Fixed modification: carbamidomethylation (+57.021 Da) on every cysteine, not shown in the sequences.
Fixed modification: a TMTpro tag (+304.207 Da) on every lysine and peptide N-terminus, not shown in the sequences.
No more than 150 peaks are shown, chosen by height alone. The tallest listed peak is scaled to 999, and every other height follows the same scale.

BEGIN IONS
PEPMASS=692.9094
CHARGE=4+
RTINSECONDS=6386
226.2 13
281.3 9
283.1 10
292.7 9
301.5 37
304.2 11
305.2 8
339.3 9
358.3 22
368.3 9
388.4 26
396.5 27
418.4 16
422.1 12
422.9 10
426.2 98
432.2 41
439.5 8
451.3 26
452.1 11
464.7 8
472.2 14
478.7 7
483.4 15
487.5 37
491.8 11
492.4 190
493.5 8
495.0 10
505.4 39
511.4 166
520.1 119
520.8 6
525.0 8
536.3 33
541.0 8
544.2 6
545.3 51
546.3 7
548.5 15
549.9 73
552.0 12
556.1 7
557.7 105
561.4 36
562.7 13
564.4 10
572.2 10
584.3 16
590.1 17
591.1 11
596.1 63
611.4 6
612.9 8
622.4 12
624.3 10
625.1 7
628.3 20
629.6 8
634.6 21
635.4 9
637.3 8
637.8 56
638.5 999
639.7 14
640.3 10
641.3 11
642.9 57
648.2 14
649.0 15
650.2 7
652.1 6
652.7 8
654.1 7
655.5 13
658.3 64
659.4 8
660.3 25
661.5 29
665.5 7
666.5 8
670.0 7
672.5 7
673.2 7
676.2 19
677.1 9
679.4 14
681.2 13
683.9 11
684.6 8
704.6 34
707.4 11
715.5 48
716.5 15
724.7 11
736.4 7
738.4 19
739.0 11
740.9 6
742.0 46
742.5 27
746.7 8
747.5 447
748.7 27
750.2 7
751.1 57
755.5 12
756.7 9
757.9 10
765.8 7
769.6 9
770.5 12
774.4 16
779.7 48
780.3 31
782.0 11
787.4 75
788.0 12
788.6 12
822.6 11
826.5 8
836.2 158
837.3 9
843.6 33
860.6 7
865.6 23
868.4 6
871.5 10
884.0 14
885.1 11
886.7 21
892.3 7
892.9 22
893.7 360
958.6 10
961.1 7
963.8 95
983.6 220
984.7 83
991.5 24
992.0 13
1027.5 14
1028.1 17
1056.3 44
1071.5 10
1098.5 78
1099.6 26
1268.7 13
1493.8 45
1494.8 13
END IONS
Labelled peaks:
y3: 432.2
y4: 545.3
y5: 658.3
y6: 787.4
y8: 983.6
y8(2+): 492.4
y9: 1098.5
y9(2+): 549.9
y13: 1493.8
y13(2+): 747.5
y14(2+): 963.8
b2: 505.4
b4: 715.5
b5: 843.6
b6(2+): 638.5
b8(2+): 751.1
b9(2+): 779.7
b10(2+): 836.2
b11(2+): 893.7
b14(2+): 1056.3
y4 isotope: 546.3
y5 isotope: 659.4
b4 isotope: 716.5
y8 isotope: 984.7
y9 isotope: 1099.6
y13 isotope: 1494.8
ID: ISPIQKPQGLDPVEILQER
Conf.: 0.99
Formula: C112[13C]14H212N28[15N]4O36
Calculated mass: 2767.6093 Da
Error: -0.3 ppm
Matched intensity: 60%
Cleavages seen: 12 of 18
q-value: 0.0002
Precursor neutral mass: 2767.608 Da

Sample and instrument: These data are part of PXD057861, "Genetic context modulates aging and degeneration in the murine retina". Source species: Mus musculus. Proteomics part of a multi-omics study of retinal aging across nine genetically diverse mouse strains (C57BL/6J, 129S1/SvImJ, NZO/HlLtJ, WSB/EiJ, CAST/EiJ, PWK/PhJ, NOD/ShiLtJ, A/J, BALB/cJ) at 4, 12 and 18+ months in both sexes. Retinal samples were randomized into TMTpro 16-plex multiplexes with a pooled carrier channel, so each run mixes strains and ages. The sample: material: retina; mixed conditions: nine mouse strains at 4, 12 and 18 months, both sexes, plus pooled carrier channel. Peptides were produced with trypsin as the protease. The mass spectrometer used was Orbitrap Eclipse, with CID as the fragmentation method. Fragment m/z values are accurate only to about 0.5.